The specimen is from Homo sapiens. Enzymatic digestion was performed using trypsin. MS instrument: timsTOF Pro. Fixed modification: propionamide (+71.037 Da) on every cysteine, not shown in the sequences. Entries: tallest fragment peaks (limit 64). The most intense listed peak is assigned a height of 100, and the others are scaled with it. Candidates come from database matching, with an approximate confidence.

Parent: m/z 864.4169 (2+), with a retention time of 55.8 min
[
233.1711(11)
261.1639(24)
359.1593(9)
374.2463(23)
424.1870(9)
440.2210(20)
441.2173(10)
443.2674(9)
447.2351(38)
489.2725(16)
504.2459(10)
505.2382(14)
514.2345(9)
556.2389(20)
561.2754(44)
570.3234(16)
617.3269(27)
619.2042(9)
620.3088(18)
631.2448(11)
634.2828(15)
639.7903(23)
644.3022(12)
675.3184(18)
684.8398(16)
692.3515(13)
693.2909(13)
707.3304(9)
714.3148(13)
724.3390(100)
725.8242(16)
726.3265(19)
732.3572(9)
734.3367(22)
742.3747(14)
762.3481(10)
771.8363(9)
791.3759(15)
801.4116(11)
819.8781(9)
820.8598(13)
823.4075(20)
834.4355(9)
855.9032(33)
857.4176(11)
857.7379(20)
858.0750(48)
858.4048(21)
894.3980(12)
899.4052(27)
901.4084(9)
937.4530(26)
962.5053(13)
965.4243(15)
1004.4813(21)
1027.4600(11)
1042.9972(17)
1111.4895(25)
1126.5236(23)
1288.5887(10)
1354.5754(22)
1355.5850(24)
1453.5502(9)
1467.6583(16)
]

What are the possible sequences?
1) FILDQCNVYNSGQR [99%]

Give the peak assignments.
724.34	y6
561.28	y5
447.24	y4
855.90	p-NH3^2
617.33	b5
937.45	y8
1111.49	y9
261.16	b2
1355.59	y11 M+1
374.25	b3
1354.58	y11
734.34	y12^2
1004.48	b8
823.41	y7
726.33	y12-NH3^2 M+1
1467.66	y12
725.82	y12-NH3^2
489.27	b4
791.38	b6

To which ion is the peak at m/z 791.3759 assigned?
m/z 791.3759 = b6; the first 6 residues (FILDQC), charge 1+.

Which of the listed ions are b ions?
b2, b3, b4, b5, b6 and b8.